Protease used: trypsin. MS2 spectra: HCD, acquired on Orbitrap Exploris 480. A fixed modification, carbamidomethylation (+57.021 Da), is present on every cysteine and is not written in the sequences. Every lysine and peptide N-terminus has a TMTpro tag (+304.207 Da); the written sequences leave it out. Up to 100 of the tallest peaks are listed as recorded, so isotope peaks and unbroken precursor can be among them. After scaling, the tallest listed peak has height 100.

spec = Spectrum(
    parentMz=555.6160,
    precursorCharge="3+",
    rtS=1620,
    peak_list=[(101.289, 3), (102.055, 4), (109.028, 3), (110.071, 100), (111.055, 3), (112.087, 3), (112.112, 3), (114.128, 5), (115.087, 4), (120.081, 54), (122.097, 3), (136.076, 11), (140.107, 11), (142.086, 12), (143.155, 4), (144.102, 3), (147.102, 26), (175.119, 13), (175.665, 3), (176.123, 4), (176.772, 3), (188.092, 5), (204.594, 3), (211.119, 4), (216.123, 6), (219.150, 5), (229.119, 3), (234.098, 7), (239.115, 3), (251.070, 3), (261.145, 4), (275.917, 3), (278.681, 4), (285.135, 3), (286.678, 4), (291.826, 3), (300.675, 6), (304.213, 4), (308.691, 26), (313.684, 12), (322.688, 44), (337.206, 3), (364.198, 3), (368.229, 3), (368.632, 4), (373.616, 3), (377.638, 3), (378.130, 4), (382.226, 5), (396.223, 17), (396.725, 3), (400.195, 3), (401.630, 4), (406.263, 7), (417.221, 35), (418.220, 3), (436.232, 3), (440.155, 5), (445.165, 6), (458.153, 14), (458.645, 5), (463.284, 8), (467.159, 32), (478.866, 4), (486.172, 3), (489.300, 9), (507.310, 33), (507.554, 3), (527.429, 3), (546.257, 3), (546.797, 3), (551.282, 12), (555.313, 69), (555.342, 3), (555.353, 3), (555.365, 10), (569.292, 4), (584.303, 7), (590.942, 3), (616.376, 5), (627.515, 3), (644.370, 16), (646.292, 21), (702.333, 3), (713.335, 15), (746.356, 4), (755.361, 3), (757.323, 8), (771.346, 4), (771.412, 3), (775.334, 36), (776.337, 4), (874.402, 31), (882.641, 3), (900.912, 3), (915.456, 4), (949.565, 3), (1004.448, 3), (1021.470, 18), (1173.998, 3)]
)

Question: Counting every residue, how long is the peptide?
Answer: Residues: 13.

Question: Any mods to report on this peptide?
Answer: Modifications to report: none.

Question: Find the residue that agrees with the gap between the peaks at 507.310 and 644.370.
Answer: The two peaks differ by 137.060; this matches histidine (H), residue mass 137.059.

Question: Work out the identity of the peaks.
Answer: 175.12 y1, 417.22 y4, 646.29 y7, 775.33 y8, 874.40 y9, 1021.47 y10, 406.26 b1, 507.31 b2, 644.37 b3, 322.69 b3^2+, 396.22 b4^2+, 400.20 y4-NH3, 757.32 y8-H2O, 1004.45 y10-NH3, 489.30 b2-H2O, 313.68 b3-H2O^2+, 616.38 a3, 211.12 TH-CO internal, 229.12 VE internal, 239.12 TH internal, 285.14 HF internal, 102.06 E immonium, 110.07 H immonium, 112.09 R-NH3 immonium, 120.08 F immonium, 176.12 y1 iso1, 396.73 b4^2+ iso1, 776.34 y8 iso1

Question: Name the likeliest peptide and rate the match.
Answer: TTHFVEGGDAGNR (confident)

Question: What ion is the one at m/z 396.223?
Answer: m/z 396.223 is due to b4^2+, that is, the first 4 residues (TTHF), charge 2+.